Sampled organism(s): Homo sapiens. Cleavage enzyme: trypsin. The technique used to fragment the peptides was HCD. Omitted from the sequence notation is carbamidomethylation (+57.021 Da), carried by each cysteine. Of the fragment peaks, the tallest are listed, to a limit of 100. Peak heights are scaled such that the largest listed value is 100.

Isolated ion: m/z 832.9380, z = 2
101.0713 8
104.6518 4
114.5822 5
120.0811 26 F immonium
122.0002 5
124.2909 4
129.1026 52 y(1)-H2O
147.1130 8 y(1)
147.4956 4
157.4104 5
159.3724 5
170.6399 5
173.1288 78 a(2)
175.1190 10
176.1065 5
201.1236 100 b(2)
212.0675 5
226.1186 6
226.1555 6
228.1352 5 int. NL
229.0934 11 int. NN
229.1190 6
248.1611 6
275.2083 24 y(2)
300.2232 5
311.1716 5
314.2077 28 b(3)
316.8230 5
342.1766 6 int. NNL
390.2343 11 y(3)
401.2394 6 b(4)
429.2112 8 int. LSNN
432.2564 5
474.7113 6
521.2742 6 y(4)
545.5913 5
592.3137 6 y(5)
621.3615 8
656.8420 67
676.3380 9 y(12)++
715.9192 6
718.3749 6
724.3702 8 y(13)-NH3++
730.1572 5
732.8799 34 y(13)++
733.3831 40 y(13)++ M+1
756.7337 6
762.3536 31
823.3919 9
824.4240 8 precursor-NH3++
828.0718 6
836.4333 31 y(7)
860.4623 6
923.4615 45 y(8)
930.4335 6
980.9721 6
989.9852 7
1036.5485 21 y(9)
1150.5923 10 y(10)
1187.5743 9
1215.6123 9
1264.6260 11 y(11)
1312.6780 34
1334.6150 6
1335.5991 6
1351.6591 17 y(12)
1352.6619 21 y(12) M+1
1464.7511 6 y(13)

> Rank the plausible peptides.
TVLSNNLSPFAMDKK
Probability correct: 0.99
Also possible: none in contention

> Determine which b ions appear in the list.
b2, b3 and b4.

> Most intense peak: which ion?
m/z 201.1236 is identified as b(2), representing the first 2 residues (TV), charge 1+.

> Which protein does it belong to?
Histone acetyltransferase p300 (EP300, Q09472), residues 278 to 292.

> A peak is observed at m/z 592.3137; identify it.
For m/z 592.3137, the assignment is y(5): the last 5 residues (AMDKK), charge 1+.